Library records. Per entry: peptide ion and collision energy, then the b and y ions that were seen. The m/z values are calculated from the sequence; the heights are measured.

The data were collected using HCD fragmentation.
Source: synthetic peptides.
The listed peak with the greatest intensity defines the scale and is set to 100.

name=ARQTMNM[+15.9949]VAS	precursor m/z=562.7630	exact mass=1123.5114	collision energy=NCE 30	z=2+
# mz	rel. int.	assignment
106.050	5	y_1
177.087	16	y_2
228.146	3	b_2
276.155	2	y_3
351.671	15	b_6^2
425.189	100	b_7^2
457.252	3	b_4
474.723	12	b_8^2
510.242	3	b_9^2
537.234	1	y_5
588.292	8	b_5
702.335	21	b_6
849.371	50	b_7
948.439	23	b_8
1019.476	2	b_9

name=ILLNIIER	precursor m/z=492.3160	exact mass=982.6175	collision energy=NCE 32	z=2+
# mz	rel. int.	assignment
175.119	11	y_1
227.175	32	b_2
304.162	4	y_2
340.259	1	b_3
417.246	13	y_3
454.302	3	b_4
530.330	13	y_4
644.373	43	y_5
757.457	100	y_6
870.541	28	y_7

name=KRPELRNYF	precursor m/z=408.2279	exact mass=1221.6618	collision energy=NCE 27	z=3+
# mz	rel. int.	assignment
166.086	100	y_1
285.203	3	b_2
329.150	14	y_2
390.746	10	b_6^2
447.767	53	b_7^2
469.740	28	y_7^2
511.299	3	b_4
529.299	71	b_8^2
547.791	45	y_8^2
599.294	14	y_4
712.378	17	y_5
841.420	5	y_6
938.473	7	y_7

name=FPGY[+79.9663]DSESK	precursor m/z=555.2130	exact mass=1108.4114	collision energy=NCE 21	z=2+
# mz	rel. int.	assignment
147.113	2	y_1
234.145	12	y_2
245.128	8	b_2
433.152	5	y_7^2
450.219	4	y_4
481.679	100	y_8^2
565.246	1	y_5
660.207	4	b_5
865.298	25	y_7
876.281	10	b_7
962.350	7	y_8
963.313	2	b_8

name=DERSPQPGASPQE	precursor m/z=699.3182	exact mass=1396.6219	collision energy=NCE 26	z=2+
# mz	rel. int.	assignment
148.060	2	y_1
276.119	6	y_2
373.172	100	y_3
401.178	6	b_3
460.204	35	y_4
469.720	4	b_9^2
488.210	6	b_4
513.236	7	b_10^2
561.762	3	b_11^2
588.262	1	y_6
625.792	7	b_12^2
685.315	79	y_7
713.321	92	b_6
810.374	2	b_7
867.396	4	b_8
910.427	8	y_9
938.433	36	b_9
997.458	7	y_10
1025.465	64	b_10

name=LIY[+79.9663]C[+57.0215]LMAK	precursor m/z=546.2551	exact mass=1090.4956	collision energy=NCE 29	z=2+
# mz	rel. int.	assignment
147.113	7	y_1
218.150	10	y_2
227.175	12	b_2
349.190	8	y_3
462.274	4	y_4
470.205	5	b_3
489.713	30	y_7^2
622.305	10	y_5
630.236	7	b_4
743.320	4	b_5
865.335	100	y_6
874.360	2	b_6
978.419	26	y_7

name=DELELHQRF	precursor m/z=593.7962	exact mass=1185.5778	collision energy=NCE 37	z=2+
# mz	rel. int.	assignment
166.086	10	y_1
245.077	100	b_2
294.156	18	y_4^2
322.187	14	y_2
350.698	10	y_5^2
358.161	20	b_3
415.219	6	y_6^2
450.246	36	y_3
471.761	7	y_7^2
487.203	8	b_4
511.257	2	b_8^2
536.283	1	y_8^2
587.305	70	y_4
700.389	61	y_5
829.432	61	y_6
942.516	29	y_7

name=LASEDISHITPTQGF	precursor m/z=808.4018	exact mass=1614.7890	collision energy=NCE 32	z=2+
# mz	rel. int.	assignment
166.086	53	y_1
185.128	56	b_2
223.108	34	y_2
272.160	15	b_3
351.166	36	y_3
401.203	3	b_4
452.214	12	y_4
483.748	1	b_9^2
516.230	14	b_5
534.272	5	b_10^2
549.267	100	y_5
582.798	2	b_11^2
629.314	4	b_6
650.314	19	y_6
697.352	1	b_13^2
716.346	5	b_7
725.862	3	b_14^2
763.398	1	y_7
853.405	48	b_8
900.457	5	y_8
966.489	50	b_9
987.489	10	y_9
1067.537	82	b_10
1100.573	4	y_10
1164.589	4	b_11
1215.600	7	y_11
1265.637	10	b_12
1344.643	3	y_12
1393.696	5	b_13
1431.675	11	y_13
1450.717	2	b_14
1502.712	2	y_14

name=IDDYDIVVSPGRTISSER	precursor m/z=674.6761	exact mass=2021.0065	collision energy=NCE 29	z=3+
# mz	rel. int.	assignment
175.119	9	y_1
229.118	25	b_2
344.145	31	b_3
478.226	1	y_4
501.770	15	y_9^2
507.209	4	b_4
545.286	30	y_10^2
594.820	58	y_11^2
622.235	18	b_5
644.354	100	y_12^2
665.836	6	b_12^2
700.896	69	y_13^2
735.320	5	b_6
758.410	82	y_14^2
834.388	3	b_7
839.942	41	y_15^2
897.455	78	y_16^2
933.456	2	b_8
954.969	80	y_17^2

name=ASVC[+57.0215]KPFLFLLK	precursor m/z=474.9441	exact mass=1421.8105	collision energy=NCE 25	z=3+
# mz	rel. int.	assignment
147.113	5	y_1
159.076	20	b_2
260.197	4	y_2
373.281	4	y_3
439.281	3	y_7^2
503.328	8	y_8^2
520.349	9	y_4
583.344	77	y_9^2
632.878	100	y_10^2
676.394	84	y_11^2
790.392	3	b_7
877.555	31	y_7
903.476	1	b_8
1005.650	6	y_8

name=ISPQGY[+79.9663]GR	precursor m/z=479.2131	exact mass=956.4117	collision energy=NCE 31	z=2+
# mz	rel. int.	assignment
201.123	5	b_2
330.629	2	y_5^2
379.155	100	y_6^2
422.671	6	y_7^2
475.170	1	y_3
532.192	30	y_4
660.250	3	y_5
757.303	19	y_6
844.335	3	y_7

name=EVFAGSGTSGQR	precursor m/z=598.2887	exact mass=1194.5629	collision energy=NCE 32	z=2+
# mz	rel. int.	assignment
175.119	4	y_1
229.118	28	b_2
360.199	4	y_3
376.187	9	b_3
447.224	10	b_4
484.233	3	y_10^2
548.279	6	y_5
605.300	25	y_6
692.332	23	y_7
749.346	100	b_8
820.391	58	y_9
967.459	46	y_10

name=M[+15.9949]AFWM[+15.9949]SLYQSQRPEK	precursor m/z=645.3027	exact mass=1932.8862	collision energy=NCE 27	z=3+
# mz	rel. int.	assignment
147.113	15	y_1
187.108	1	y_3^2
219.080	47	b_2
276.155	2	y_2
366.148	31	b_3
372.704	4	y_6^2
373.208	13	y_3
436.733	5	y_7^2
518.265	12	y_8^2
529.309	6	y_4
552.228	3	b_4
574.807	9	y_9^2
618.323	39	y_10^2
657.368	5	y_5
691.840	49	y_11^2
699.263	3	b_5
744.400	23	y_6
784.880	100	y_12^2
786.295	4	b_6
858.414	92	y_13^2
872.458	20	y_7
893.933	29	y_14^2
1035.522	22	y_8
1148.606	3	y_9
1235.638	8	y_10
1382.673	2	y_11

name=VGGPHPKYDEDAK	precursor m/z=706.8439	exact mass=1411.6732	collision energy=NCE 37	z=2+
# mz	rel. int.	assignment
147.113	75	y_1
157.097	11	b_2
214.119	4	b_3
218.150	100	y_2
333.177	18	y_3
448.230	73	b_5
462.219	20	y_4
476.238	5	b_9^2
545.283	5	b_6
551.762	4	y_9^2
577.246	6	y_5
598.273	12	b_11^2
628.799	10	y_11^2
657.310	17	y_12^2
673.378	17	b_7
740.310	19	y_6
868.405	14	y_7
951.468	23	b_9
965.457	76	y_8
1080.511	15	b_10
1102.516	4	y_9
1195.538	56	b_11
1266.575	9	b_12